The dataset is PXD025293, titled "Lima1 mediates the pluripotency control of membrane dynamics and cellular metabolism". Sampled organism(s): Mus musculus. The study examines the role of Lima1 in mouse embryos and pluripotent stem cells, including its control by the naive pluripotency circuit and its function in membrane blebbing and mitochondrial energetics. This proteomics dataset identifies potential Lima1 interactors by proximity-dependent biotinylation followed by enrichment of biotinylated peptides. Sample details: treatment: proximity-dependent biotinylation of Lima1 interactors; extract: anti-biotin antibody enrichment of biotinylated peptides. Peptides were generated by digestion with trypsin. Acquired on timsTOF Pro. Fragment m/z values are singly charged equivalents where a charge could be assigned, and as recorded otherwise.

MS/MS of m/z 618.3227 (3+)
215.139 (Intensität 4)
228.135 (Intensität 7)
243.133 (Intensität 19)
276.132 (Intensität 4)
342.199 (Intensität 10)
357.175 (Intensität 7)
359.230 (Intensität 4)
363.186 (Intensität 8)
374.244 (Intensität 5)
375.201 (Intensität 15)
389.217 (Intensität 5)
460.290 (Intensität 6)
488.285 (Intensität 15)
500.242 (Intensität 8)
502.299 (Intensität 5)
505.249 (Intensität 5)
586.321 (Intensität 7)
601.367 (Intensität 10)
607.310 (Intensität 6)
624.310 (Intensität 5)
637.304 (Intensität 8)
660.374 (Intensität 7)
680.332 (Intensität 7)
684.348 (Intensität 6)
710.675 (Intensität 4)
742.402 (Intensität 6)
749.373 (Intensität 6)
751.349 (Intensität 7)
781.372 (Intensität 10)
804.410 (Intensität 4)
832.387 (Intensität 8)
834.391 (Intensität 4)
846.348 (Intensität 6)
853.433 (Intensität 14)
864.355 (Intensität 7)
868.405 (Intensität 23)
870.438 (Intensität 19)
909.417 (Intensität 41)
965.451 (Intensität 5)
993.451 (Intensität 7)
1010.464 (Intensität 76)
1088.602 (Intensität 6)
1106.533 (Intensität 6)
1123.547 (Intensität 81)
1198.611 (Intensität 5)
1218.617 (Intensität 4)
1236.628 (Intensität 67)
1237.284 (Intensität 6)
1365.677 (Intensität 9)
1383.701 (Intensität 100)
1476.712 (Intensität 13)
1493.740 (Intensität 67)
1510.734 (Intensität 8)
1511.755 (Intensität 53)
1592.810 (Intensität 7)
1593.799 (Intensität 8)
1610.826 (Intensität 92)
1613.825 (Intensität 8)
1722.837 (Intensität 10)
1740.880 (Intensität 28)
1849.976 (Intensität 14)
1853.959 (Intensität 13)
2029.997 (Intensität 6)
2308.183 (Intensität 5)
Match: LEVQFIITGTNHHSEK - firm, 99%
Backbone bonds with an ion: 12 of 15
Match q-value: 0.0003
Protein match: Protein arginine N-methyltransferase 5 (Prmt5, Q8CIG8)
Location: 260-275
Organism: Mus musculus
Neutral mass: 1851.946 Da
Order taken from the database: G9-T10, S14-K16
Annotation: 215.139: a2; 228.135: internal VQ; 243.133: b2; 276.132: internal QF; 342.199: b3; 357.175: internal EVQ; 363.186: y3; 374.244: internal FII; 375.201: internal VQF; 389.217: internal QFI; 488.285: internal VQFI; 500.242: y4; 502.299: internal QFII; 637.304: y5; 751.349: y6; 834.391: y7-H2O; 870.438: y15++; 909.417: y8; 1010.464: y9; 1123.547: y10; 1218.617: y11-H2O; 1236.628: y11; 1365.677: y12-H2O; 1383.701: y12; 1493.740: y13-H2O; 1511.755: y13; 1592.810: y14-H2O; 1593.799: y14-NH3; 1610.826: y14; 1722.837: y15-NH3